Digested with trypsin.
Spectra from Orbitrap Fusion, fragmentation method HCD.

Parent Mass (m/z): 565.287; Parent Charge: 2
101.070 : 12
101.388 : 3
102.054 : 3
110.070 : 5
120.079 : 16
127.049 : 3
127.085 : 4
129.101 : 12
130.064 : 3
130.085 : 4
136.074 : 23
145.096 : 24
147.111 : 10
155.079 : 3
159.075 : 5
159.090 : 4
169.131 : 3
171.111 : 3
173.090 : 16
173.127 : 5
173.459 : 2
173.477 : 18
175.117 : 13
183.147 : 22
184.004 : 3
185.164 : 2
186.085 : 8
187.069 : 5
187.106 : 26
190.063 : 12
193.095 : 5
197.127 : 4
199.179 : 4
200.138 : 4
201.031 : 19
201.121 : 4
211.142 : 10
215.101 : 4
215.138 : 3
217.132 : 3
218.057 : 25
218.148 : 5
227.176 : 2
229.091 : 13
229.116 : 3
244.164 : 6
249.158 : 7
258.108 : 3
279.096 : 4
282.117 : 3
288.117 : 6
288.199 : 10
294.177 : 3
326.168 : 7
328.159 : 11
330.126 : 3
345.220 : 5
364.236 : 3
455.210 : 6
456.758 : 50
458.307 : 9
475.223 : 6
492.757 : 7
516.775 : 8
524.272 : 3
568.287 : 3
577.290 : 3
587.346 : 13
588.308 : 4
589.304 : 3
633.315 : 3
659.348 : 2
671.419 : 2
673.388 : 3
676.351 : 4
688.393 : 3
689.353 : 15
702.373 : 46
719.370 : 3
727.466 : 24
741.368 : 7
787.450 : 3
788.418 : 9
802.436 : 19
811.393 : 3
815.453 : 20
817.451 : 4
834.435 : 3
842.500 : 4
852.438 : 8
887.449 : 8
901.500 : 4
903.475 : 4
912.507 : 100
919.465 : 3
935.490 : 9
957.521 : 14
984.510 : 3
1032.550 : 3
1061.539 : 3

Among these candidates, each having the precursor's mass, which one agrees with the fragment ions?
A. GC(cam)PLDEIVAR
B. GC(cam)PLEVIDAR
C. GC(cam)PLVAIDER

Pick A, GC(cam)PLDEIVAR. b and y ions with a match: 10 for A, 6 for B and 6 for C.

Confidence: near certain
Peak labels: imm E (102.054) | y1 (175.117) | a2 (190.063) | b2 (218.057) | y5++ (294.177) | PLD internal (326.168) | y3 (345.220) | PLDE internal (455.210) | y8++ (456.758) | y4 (458.307) | y5 (587.346) | y6 (702.373) | y7 (815.453) | y8 (912.507)